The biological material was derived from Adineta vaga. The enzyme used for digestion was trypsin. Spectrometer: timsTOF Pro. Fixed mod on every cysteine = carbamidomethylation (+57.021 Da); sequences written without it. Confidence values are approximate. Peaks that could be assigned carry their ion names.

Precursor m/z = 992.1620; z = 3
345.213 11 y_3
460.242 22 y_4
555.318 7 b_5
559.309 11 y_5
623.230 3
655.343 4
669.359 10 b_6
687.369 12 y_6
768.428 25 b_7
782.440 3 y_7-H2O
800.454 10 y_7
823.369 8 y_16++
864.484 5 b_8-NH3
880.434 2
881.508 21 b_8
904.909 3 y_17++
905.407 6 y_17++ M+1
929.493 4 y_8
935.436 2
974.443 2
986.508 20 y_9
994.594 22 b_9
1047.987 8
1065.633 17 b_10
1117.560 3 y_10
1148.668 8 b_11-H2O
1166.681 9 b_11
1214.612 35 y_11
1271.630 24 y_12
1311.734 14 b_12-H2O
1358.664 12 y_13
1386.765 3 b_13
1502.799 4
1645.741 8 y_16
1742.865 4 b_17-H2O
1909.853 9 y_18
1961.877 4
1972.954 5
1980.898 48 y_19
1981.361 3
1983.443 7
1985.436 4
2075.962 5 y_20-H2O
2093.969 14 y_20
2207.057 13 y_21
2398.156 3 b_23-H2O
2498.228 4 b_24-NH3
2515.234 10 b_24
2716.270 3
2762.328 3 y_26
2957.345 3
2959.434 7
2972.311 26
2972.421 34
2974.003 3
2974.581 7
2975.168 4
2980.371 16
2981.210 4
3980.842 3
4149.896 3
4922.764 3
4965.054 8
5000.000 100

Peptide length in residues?
The peptide has 28 residues.

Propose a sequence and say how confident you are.
IVENVNVIIATYGDDSGPMGELQVDPTK 0.99

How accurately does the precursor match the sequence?
The error is 0.0 ppm relative to the theoretical m/z of 992.1620.

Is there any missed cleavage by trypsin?
No missed cleavages.

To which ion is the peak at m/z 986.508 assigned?
What appears at m/z 986.508 is y_9, namely the last 9 residues (GELQVDPTK), charge 1+.

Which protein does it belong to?
Tr-type G domain-containing protein (EDS130_LOCUS27413, A0A814ZBF2, Adineta ricciae), residues 183 to 210; number of other genes with the same peptide: 7.